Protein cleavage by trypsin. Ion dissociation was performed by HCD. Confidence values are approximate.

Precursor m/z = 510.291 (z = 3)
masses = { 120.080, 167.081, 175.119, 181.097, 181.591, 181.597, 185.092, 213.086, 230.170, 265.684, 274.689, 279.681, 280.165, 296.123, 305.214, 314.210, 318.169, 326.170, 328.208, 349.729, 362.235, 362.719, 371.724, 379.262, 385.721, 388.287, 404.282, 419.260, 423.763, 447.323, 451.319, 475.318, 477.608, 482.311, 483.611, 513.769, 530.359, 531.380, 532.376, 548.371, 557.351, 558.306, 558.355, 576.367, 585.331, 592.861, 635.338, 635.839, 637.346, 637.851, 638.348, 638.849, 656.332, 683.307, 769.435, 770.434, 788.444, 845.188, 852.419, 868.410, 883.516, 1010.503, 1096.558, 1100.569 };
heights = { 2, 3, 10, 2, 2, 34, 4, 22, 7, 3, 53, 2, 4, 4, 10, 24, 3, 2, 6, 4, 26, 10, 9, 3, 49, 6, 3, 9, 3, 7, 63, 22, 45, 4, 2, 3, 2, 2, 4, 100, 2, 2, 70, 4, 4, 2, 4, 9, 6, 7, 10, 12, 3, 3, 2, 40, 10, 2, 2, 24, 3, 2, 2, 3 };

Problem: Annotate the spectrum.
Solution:
451.319 y1+ +K(tmtpro)
548.371 y2+ +P
274.689 y2++
362.235 b1+ +(tmtpro)-G
475.318 b2+ +L
656.332 b3+ +T(ph)
868.410 b5+ +PD
530.359 y2-H2O+
558.355 b3-H3PO4+
770.434 b5-H3PO4+
883.516 b6-H3PO4+
447.323 a2+
185.092 internal-PD-CO
213.086 internal-PD
326.170 internal-PDL
305.214 tag ion

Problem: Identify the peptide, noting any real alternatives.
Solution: (tmtpro)-GLT(ph)PDLPK(tmtpro)
Confidence: secure, 99%
Lower-ranked matches: none

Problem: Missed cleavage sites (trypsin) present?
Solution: Missed sites: 0.

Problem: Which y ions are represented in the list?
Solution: y1 and y2.